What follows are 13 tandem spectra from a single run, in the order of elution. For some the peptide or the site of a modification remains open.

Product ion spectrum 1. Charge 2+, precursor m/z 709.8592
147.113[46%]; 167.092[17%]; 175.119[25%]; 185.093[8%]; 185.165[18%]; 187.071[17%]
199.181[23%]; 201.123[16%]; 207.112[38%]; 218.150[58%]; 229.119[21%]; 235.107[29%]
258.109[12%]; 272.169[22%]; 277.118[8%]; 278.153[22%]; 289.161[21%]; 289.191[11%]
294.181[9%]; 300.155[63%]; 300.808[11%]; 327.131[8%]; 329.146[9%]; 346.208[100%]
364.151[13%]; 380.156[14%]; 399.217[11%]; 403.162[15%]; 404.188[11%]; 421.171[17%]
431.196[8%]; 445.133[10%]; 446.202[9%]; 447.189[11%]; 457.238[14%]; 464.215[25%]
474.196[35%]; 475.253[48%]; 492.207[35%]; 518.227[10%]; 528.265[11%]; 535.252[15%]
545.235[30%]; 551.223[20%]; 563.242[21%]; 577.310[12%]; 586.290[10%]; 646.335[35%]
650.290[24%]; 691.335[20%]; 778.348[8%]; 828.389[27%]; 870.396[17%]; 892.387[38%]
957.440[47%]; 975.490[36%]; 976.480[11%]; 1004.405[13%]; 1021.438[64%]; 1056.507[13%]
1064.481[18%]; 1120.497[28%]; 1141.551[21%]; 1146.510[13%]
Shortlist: {"IIQH(+57.02)TSFQEMK": "40%"}
Peak labels: 147.113 -> y1 | 199.181 -> a2 | 278.153 -> y2 | 518.227 -> y4-17 | 535.252 -> y4 | 870.396 -> y7 | 1064.481 -> y8 | 1141.551 -> b9

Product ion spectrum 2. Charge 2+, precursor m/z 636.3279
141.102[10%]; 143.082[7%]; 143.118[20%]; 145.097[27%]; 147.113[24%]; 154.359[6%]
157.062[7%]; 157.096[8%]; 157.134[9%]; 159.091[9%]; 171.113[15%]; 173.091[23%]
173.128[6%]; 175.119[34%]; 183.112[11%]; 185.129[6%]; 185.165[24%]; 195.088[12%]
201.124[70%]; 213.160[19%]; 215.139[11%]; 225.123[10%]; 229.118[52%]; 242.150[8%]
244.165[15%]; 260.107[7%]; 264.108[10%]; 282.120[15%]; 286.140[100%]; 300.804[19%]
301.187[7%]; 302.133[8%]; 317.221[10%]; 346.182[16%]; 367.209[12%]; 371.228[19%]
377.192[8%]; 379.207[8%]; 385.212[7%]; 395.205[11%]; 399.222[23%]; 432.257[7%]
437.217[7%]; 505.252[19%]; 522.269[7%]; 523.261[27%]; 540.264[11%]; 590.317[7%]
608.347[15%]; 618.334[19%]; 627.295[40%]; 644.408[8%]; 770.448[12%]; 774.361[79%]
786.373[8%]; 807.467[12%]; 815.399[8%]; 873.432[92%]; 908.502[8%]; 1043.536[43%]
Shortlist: {"DLGIVFSH(+57.02)GNR": "75%"}
Peak labels: 143.118 -> int. LG-28 | 171.113 -> int. LG | 175.119 -> y1 | 185.165 -> int. IV-28 | 201.124 -> a2 | 213.160 -> int. IV | 229.118 -> b2 | 264.108 -> int. SH(+57.02)-18 | 282.120 -> int. SH(+57.02) | 286.140 -> b3 | 346.182 -> y3 | 371.228 -> a4 | 399.222 -> b4 | 437.217 -> y7(2+) | 522.269 -> y9(2+) | 540.264 -> y4 | 627.295 -> y5 | 774.361 -> y6 | 873.432 -> y7 | 1043.536 -> y9

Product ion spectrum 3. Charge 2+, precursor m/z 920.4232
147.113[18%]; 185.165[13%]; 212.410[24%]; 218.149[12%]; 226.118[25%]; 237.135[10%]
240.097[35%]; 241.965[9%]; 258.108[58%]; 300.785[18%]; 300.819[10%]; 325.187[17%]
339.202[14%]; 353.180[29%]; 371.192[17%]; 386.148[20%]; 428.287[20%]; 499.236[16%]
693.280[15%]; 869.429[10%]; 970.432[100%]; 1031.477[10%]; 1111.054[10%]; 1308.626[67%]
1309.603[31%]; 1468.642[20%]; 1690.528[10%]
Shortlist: {"EQIC(+57.02)PQIPVDEHDMK picked at isotope +1": "90%"}
Cleavages seen: 6 of 14; From protein: 5-formyltetrahydrofolate cyclo-ligase (Mthfs, A0ABK0LXC0); Location: 177-191
Peak labels: 147.113 -> y1 | 226.118 -> int. PQ | 240.097 -> b2-18 | 258.108 -> b2 | 339.202 -> int. PQI | 353.180 -> b3-18 | 371.192 -> b3 | 386.148 -> int. C(+57.02)PQ | 499.236 -> int. QIC(+57.02)P | 693.280 -> int. PVDEHD | 869.429 -> b7 | 970.432 -> y8 | 1308.626 -> y11 | 1309.603 -> b11 | 1468.642 -> y12

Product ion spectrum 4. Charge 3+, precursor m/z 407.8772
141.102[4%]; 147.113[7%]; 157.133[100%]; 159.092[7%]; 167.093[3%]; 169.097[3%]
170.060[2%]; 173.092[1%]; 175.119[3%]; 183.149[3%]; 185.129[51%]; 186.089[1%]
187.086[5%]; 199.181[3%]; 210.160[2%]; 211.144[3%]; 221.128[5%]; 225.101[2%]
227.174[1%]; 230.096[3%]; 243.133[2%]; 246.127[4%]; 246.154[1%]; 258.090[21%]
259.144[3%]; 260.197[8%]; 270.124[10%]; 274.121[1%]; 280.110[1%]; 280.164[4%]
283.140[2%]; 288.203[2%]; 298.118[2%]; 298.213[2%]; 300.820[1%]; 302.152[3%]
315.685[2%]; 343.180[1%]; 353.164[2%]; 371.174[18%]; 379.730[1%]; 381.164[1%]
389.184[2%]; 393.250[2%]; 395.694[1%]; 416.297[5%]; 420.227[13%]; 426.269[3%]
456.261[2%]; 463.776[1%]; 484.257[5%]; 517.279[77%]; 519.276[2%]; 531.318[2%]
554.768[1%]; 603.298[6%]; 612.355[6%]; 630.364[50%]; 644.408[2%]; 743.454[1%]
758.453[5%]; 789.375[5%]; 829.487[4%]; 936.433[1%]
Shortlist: {"LATFWH(+57.02)YAR": "75%"}
Peak labels: 157.133 -> a2 | 159.092 -> imm(W) | 175.119 -> y1 | 185.129 -> b2 | 246.154 -> y2 | 302.152 -> y4(2+) | 554.768 -> y8(2+) | 603.298 -> y4 | 789.375 -> y5 | 936.433 -> y6

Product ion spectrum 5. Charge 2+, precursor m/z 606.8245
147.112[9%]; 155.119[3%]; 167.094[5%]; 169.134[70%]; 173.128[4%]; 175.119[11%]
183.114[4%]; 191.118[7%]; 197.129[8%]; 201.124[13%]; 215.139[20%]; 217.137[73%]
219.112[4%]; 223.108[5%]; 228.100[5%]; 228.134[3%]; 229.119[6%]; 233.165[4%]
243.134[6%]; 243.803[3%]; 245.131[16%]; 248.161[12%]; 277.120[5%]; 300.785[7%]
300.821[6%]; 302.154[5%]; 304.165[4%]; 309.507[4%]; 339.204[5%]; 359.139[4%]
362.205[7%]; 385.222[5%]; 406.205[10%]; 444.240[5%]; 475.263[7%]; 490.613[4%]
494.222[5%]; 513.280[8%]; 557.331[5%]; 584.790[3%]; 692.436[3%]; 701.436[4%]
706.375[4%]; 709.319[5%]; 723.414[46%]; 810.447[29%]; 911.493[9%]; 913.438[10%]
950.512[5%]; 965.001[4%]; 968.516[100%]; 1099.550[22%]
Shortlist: {"IMGTSPLQID(-18.01)R": "85%"}
Error: +1.0 ppm; Cleavages seen: 8 of 10; From protein: Carbamoyl-phosphate synthase [ammonia], mitochondrial (Cps1, P07756); Location: 1075-1085
Peak labels: 175.119 -> y1 | 217.137 -> a2 | 245.131 -> b2 | 302.154 -> b3 | 339.204 -> int. PLQ | 385.222 -> y3 | 513.280 -> y4 | 723.414 -> y6 | 810.447 -> y7 | 911.493 -> y8 | 950.512 -> y9-18 | 968.516 -> y9 | 1099.550 -> y10

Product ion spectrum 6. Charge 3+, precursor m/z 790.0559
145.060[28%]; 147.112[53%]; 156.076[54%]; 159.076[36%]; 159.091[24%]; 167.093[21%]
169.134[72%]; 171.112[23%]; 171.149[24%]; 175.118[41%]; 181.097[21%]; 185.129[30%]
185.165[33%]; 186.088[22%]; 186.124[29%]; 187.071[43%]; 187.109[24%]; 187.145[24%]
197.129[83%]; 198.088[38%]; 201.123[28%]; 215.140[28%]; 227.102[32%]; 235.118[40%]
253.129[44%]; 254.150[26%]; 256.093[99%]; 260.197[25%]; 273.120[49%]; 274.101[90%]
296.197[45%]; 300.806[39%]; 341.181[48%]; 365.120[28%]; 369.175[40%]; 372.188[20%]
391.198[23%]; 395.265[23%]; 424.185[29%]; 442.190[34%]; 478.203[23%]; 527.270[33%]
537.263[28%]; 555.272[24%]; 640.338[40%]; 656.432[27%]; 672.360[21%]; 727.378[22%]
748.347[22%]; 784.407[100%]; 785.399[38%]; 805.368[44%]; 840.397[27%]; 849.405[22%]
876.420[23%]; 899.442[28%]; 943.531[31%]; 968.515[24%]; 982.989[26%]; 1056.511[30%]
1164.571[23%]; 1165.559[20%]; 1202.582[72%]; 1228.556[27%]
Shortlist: {"NGTISVVLGGDH(+15.99)SM(+15.99)AIGSISGHAR": "35%"}
Peak labels: 175.118 -> y1 | 256.093 -> b3-17 | 273.120 -> b3 | 369.175 -> b4-17 | 527.270 -> y5 | 555.272 -> b6-17 | 727.378 -> y7 | 784.407 -> y8 | 840.397 -> y17-18(2+) | 849.405 -> y17(2+) | 968.515 -> y10 | 982.989 -> y20-18(2+) | 1202.582 -> y12

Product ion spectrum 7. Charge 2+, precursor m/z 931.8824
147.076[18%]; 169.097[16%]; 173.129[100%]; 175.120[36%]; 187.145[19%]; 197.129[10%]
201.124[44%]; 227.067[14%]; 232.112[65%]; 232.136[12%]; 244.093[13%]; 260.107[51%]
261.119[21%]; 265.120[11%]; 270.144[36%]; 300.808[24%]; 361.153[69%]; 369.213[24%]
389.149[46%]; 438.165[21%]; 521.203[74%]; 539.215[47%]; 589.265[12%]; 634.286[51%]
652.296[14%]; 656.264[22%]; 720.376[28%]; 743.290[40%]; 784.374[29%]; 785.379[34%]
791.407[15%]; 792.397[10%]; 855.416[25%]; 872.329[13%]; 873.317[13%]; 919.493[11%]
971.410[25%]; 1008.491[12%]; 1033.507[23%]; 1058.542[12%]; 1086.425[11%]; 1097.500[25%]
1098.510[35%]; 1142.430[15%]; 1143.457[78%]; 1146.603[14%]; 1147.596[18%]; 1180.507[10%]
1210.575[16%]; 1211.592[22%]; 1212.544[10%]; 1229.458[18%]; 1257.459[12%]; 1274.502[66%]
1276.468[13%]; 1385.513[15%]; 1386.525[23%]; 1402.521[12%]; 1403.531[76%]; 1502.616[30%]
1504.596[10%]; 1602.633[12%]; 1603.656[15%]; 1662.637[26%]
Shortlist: {"TVC(+57.02)VEMGDVESPFENQ with a sodium ion in place of a proton (+21.982 Da) (unlocalised)": "90%"}
From protein: 4-trimethylaminobutyraldehyde dehydrogenase (Aldh9a1, A0A0G2JSI1); Location: 506-521
Peak labels: 147.076 -> y1 | 173.129 -> a2 | 201.124 -> b2 | 232.112 -> int. VC(+57.02)-28 | 244.093 -> y2-17 | 260.107 -> int. VC(+57.02) | 261.119 -> y2 | 361.153 -> b3 | 389.149 -> int. C(+57.02)VE | 589.265 -> b5 | 634.286 -> y5 | 872.329 -> y7 | 971.410 -> y8 | 1086.425 -> y9 | 1142.430 -> b10 | 1143.457 -> y10 | 1229.458 -> b11 | 1257.459 -> y11-17 | 1274.502 -> y11 | 1385.513 -> y12-18 | 1386.525 -> y12-17 | 1403.531 -> y12 | 1502.616 -> y13 | 1602.633 -> b14 | 1662.637 -> y14

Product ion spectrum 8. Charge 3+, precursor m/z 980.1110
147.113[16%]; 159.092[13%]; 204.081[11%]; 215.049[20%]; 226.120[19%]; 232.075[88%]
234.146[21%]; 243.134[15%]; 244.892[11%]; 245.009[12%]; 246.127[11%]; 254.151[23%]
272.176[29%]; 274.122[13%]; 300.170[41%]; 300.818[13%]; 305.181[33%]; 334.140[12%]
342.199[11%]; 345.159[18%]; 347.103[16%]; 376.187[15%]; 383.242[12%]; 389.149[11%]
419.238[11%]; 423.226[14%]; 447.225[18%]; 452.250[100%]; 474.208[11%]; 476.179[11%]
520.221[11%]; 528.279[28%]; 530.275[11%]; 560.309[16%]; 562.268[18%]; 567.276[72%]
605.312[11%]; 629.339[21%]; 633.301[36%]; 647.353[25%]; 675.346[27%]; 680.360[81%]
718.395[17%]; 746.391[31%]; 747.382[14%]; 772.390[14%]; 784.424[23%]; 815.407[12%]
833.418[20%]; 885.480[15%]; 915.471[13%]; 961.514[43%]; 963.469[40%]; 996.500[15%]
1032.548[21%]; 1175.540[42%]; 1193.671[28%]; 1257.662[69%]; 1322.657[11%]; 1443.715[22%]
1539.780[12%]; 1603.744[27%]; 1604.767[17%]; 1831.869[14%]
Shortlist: {"AC(+57.02)IEN(+0.98)GTSC(+57.02)IDIC(+57.02)GEPQFLELM(+15.99)HVK": "70%", "AC(+57.02)IENGTSC(+57.02)IDIC(+57.02)GEPQFLELM(+15.99)HVK picked at isotope +1": "20%"}
The 1 Da shift has two readings: isotope or deamidation.
From protein: Saccharopine dehydrogenase-like oxidoreductase (Sccpdh, Q6AY30); Location: 112-136
Peak labels under the best match: 147.113 -> y1 | 204.081 -> a2 | 232.075 -> b2 | 342.199 -> int. IDI | 345.159 -> b3 | 347.103 -> int. C(+57.02)GE | 383.242 -> y3 | 389.149 -> int. C(+57.02)ID | 474.208 -> b4 | 476.179 -> int. SC(+57.02)ID | 530.275 -> y4 | 629.339 -> y10(2+) | 772.390 -> y6 | 885.480 -> y7 | 1032.548 -> y8 | 1175.540 -> y20(2+) | 1193.671 -> y10-64 | 1257.662 -> y10 | 1443.715 -> y12 | 1603.744 -> y13 | 1831.869 -> y15

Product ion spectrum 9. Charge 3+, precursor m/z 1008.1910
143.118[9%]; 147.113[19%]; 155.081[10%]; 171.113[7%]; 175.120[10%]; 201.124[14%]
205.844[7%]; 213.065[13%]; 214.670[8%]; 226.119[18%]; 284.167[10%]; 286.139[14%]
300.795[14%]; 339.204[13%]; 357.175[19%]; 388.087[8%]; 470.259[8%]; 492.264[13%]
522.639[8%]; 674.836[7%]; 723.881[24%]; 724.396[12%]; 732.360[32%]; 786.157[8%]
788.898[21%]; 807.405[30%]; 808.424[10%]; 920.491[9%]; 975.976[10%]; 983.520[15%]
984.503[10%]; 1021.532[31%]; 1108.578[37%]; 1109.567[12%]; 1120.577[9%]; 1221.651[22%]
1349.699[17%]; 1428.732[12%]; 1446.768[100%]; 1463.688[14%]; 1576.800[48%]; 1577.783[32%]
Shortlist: {"VADALAK(+57.02)AADHVEDLPGALSTLSDLHAHK": "55%", "VADALAKAADH(+57.02)VEDLPGALSTLSDLHAHK": "10%"}
The peaks do not settle the modification site.
Peak labels under the best match: 143.118 -> a2 | 147.113 -> y1 | 155.081 -> int. PG | 171.113 -> b2 | 201.124 -> int. LS | 226.119 -> int. PGA | 284.167 -> y2 | 286.139 -> b3 | 339.204 -> int. LPGA | 357.175 -> b4 | 470.259 -> b5 | 492.264 -> y4 | 674.836 -> b13(2+) | 723.881 -> y14(2+) | 732.360 -> b14(2+) | 788.898 -> b15(2+) | 807.405 -> y7 | 920.491 -> y8 | 983.520 -> b10 | 1021.532 -> y9 | 1108.578 -> y10 | 1120.577 -> b11 | 1221.651 -> y11 | 1349.699 -> y13 | 1428.732 -> y14-18 | 1446.768 -> y14 | 1463.688 -> b14 | 1576.800 -> b15

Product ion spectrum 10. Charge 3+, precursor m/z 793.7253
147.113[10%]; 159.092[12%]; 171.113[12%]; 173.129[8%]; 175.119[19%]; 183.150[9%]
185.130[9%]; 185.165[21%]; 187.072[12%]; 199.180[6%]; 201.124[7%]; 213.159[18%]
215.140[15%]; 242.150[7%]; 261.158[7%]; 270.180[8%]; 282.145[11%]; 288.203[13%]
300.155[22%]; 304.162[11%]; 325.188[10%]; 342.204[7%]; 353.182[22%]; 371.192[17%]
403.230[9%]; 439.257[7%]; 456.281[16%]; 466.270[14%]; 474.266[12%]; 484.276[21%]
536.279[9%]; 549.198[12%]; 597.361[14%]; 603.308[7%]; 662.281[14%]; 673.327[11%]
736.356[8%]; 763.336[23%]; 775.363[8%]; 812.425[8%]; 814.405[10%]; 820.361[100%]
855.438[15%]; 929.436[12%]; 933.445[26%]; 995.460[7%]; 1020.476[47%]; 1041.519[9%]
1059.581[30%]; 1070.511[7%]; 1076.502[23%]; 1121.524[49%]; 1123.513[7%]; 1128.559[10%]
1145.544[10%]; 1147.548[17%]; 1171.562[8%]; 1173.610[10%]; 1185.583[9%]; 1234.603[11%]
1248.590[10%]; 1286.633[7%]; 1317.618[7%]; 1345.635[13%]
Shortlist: {"EGLALIN(+0.98)GTQM(+15.99)ITSLGC(+57.02)EAVER": "85%", "EGLALINGTQ(+0.98)M(+15.99)ITSLGC(+57.02)EAVER": "5%"}
The peaks do not settle the modification site.
Error: +3.5 ppm; Cleavages seen: 16 of 21; From protein: Histidine ammonia-lyase (Hal, P21213); Location: 301-322
Peak labels under the best match: 171.113 -> int. GL | 173.129 -> int. SL-28 | 175.119 -> y1 | 185.130 -> int. LA | 187.072 -> b2 | 201.124 -> int. SL | 215.140 -> int. IT | 242.150 -> int. GLA | 282.145 -> b3-18 | 300.155 -> b3 | 304.162 -> y2 | 342.204 -> int. LIN(+0.98) | 353.182 -> b4-18 | 371.192 -> b4 | 403.230 -> y3 | 456.281 -> a5 | 466.270 -> b5-18 | 474.266 -> y4 | 484.276 -> b5 | 597.361 -> b6 | 603.308 -> y5 | 763.336 -> y6 | 820.361 -> y7 | 933.445 -> y8 | 1020.476 -> y9 | 1121.524 -> y10 | 1145.544 -> b11 | 1234.603 -> y11

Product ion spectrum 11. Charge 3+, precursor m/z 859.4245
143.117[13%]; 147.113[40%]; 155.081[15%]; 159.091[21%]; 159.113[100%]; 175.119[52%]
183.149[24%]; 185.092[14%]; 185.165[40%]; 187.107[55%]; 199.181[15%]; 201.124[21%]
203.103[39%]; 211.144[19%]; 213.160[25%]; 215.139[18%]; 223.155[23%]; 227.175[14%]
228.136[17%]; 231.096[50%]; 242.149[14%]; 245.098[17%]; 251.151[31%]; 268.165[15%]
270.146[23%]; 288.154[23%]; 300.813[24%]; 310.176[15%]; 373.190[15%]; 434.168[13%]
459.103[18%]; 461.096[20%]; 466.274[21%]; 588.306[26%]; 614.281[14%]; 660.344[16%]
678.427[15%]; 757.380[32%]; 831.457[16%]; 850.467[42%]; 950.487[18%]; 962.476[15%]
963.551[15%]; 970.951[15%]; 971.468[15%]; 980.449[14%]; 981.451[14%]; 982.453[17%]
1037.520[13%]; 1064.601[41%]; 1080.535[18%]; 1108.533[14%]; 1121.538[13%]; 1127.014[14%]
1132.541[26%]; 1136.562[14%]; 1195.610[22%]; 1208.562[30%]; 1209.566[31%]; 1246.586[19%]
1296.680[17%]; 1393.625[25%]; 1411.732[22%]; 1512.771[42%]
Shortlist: {"SVTEFNGDTITN(+0.98)TMTLGDIVYKR": "95%"}
Error: +1.6 ppm; Cleavages seen: 12 of 22; From protein: Fatty acid-binding protein, liver (Fabp1, P02692); Location: 100-122
Peak labels: 159.113 -> a2 | 175.119 -> y1 | 187.107 -> b2 | 270.146 -> b3-18 | 288.154 -> b3 | 434.168 -> int. FNGD | 466.274 -> y3 | 678.427 -> y5 | 850.467 -> y7 | 963.551 -> y8 | 1064.601 -> y9 | 1080.535 -> y19(2+) | 1136.562 -> y20-17(2+) | 1296.680 -> y11 | 1411.732 -> y12 | 1512.771 -> y13

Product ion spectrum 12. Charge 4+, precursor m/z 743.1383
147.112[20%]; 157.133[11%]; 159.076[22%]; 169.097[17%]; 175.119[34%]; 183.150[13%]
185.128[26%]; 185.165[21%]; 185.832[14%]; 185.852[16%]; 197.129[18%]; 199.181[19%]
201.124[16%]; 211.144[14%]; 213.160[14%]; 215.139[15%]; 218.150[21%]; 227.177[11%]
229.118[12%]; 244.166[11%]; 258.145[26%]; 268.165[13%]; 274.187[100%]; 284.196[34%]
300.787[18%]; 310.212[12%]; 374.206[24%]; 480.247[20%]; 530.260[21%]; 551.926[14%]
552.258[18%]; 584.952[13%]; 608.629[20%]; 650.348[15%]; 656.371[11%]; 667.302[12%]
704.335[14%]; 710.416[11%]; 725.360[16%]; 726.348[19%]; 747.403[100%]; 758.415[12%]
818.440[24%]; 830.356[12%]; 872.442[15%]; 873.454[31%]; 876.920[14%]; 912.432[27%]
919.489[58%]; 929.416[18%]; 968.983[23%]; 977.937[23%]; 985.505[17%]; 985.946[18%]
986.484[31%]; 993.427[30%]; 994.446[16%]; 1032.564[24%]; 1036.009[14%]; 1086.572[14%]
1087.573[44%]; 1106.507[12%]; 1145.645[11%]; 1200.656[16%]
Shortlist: {"ADLKGDLSGHFEHVM(+15.99)VALITAPAVFDAK picked at isotope +1": "90%"}
Cleavages seen: 12 of 27; From protein: Annexin A3 (Anxa3, P14669); Location: 71-98
Peak labels: 147.112 -> y1 | 159.076 -> a2 | 201.124 -> y2-17 | 218.150 -> y2 | 258.145 -> int. LSG | 268.165 -> int. PAV | 284.196 -> int. VAL | 374.206 -> y7(2+) | 480.247 -> y4 | 530.260 -> int. PAVFD | 551.926 -> b15(3+) | 552.258 -> b15(3+) M+1 | 584.952 -> b16(3+) | 608.629 -> b17(3+) | 650.348 -> y6 | 704.335 -> b13(2+) | 747.403 -> y7 | 818.440 -> y8 | 876.920 -> b16(2+) | 912.432 -> b17(2+) | 919.489 -> y9 | 968.983 -> b18(2+) | 1032.564 -> y10 | 1145.645 -> y11

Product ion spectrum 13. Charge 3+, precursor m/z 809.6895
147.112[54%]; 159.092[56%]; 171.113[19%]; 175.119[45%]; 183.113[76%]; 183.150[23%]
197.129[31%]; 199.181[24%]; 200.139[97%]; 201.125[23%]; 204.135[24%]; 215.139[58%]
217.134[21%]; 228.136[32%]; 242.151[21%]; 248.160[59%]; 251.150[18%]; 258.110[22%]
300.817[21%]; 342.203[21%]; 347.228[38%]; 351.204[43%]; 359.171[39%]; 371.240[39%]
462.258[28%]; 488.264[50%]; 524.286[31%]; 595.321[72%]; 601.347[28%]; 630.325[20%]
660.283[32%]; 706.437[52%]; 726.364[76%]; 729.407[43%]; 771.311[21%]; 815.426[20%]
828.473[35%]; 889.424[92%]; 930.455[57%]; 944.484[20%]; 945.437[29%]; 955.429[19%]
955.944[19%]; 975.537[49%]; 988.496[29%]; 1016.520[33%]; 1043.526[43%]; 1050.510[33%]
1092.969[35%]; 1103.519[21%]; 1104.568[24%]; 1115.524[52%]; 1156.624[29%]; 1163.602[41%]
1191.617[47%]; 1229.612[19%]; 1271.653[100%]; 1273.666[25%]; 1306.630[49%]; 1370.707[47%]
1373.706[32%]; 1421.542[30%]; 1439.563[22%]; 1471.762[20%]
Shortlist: {"ELC(+57.02)DGLELENEDVYMATTFR plus a sodium ion in place of a proton (+21.982 Da), site not determined": "40%"}
Peak labels: 175.119 -> y1 | 215.139 -> a2 | 524.286 -> y4 | 595.321 -> y5 | 726.364 -> y6 | 889.424 -> y7 | 955.429 -> y16(2+) | 988.496 -> y8 | 1092.969 -> y18(2+) | 1103.519 -> y9 | 1421.542 -> b12-18 | 1439.563 -> b12

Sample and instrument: The origin of the sample is Rattus norvegicus. Recorded for this sample: strain: Sprague-Dawley; material: liver; treatment: none (standard diet alone); dose: 0 mg/kg body weight; medium: standard diet; time: 12 weeks. Enzyme: trypsin. Spectra were acquired by HCD fragmentation; the instrument was Q Exactive.